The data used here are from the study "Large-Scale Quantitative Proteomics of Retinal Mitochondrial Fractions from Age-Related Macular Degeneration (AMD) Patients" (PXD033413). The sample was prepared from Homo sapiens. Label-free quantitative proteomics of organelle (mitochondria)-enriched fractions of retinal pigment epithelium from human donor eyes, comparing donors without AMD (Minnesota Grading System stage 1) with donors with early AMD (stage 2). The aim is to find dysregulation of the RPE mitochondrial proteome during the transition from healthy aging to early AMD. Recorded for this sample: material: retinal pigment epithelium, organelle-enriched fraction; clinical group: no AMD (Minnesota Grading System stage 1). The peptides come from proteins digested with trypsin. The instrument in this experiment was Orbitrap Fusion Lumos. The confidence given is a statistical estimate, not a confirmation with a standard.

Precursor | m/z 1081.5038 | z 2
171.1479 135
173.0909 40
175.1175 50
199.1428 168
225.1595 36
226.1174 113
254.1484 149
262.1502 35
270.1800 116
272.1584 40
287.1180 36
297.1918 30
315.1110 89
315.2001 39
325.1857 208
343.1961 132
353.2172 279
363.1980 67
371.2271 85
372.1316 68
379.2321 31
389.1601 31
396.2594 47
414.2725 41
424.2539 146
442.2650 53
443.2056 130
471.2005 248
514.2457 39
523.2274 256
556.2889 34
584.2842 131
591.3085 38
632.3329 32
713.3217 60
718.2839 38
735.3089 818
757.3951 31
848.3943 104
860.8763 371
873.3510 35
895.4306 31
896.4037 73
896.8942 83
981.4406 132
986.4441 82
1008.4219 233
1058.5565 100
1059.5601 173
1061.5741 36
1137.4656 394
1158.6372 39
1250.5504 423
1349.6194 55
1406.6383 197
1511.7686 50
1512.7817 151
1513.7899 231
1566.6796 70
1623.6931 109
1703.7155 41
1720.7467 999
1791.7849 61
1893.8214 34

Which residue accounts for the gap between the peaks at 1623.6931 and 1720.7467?
A difference of 97.0536 is observed; it matches proline (P), residue mass 97.0528.

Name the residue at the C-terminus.
R = arginine.

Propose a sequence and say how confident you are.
{"VVATAPGC(cam)GVIEC(cam)IPDC(cam)TSR": 0.99}

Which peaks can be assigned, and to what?
ion	m/z
a2	171.1479
int AT	173.0909
y1	175.1175
b2	199.1428
int APG	226.1174
int VAT-H2O	254.1484
y2	262.1502
b3	270.1800
int VAT	272.1584
int PGC(cam)	315.1110
int VATA	343.1961
b4-H2O	353.2172
y3	363.1980
b4	371.2271
int PGC(cam)G	372.1316
a5	414.2725
b5-H2O	424.2539
b5	442.2650
int PGC(cam)GV	471.2005
y4	523.2274
int PGC(cam)GVI	584.2842
y6-NH3	718.2839
y6	735.3089
y7	848.3943
y15++	860.8763
y16++	896.4037
y8	1008.4219
y9	1137.4656
y10	1250.5504
y11	1349.6194
y12	1406.6383
y13	1566.6796
y14	1623.6931
y15-NH3	1703.7155
y15	1720.7467
y16	1791.7849